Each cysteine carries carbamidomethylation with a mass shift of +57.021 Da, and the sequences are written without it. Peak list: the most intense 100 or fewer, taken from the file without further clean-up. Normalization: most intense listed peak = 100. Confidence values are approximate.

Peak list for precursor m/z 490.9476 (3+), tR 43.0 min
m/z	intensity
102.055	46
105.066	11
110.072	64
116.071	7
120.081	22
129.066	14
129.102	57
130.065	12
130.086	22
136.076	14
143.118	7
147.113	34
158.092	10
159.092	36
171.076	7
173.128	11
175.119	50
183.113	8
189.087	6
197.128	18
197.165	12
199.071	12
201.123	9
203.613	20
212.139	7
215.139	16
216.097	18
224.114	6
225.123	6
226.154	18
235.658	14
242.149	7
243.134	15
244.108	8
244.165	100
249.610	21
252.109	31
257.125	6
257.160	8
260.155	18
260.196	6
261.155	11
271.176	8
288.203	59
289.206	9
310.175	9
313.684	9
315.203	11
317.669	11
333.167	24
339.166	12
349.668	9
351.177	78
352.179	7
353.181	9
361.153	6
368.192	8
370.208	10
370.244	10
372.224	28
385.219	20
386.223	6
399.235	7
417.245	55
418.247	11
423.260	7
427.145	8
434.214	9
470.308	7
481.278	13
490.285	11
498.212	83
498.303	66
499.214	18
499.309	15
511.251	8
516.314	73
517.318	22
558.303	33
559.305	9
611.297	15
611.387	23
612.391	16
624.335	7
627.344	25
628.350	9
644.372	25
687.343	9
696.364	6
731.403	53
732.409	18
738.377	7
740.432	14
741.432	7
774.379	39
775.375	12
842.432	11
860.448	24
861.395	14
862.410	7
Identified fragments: y1 +R 175.119, y2 +L 288.203, y3 +E 417.245, y4 +V 516.314, y5 +Q 644.372, y6 +S 731.403, y7 +E 860.448, b2 +KQ 257.160, b3 +Q 385.219, b4 +I 498.303, b5 +L 611.387, b6 +E 740.432, y1-NH3 158.092, y2-NH3 271.176, y3-H2O 399.235, y5-NH3 627.344, y5-H2O 2+ 313.684, y7-H2O 842.432, b2-H2O 2+ 120.081, b3-NH3 368.192, b4-NH3 481.278, a4 470.308, QQI internal 370.208, immonium E 102.055, y2 iso1 289.206, b3 iso1 386.223, y3 iso1 418.247, b4 iso1 499.309, y4 iso1 517.318, b5 iso1 612.391, y5-NH3 iso1 628.350, y6 iso1 732.409, b6 iso1 741.432
ID: KQQILESQVELR, probability 99%
Precursor error: +0.5 ppm
Explained intensity: 39%
Backbone bonds with an ion: 10 of 11
Measured neutral mass: 1469.821 Da
Another precursor seems to contribute: HNVM(ox)ISSEWGAPK (3+), giving y1 147.113, y2 244.165, b2 252.109, y3 315.203, b3 351.177, y4 372.224, b4 498.212, y5 558.303, b5 611.297, y6 687.343, y7 774.379

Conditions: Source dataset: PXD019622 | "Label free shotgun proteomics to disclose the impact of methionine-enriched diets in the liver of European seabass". The sample comes from Dicentrarchus labrax. The sample: material: liver; time: 85 days of feeding. For digestion, trypsin was used. MS instrument: Q Exactive.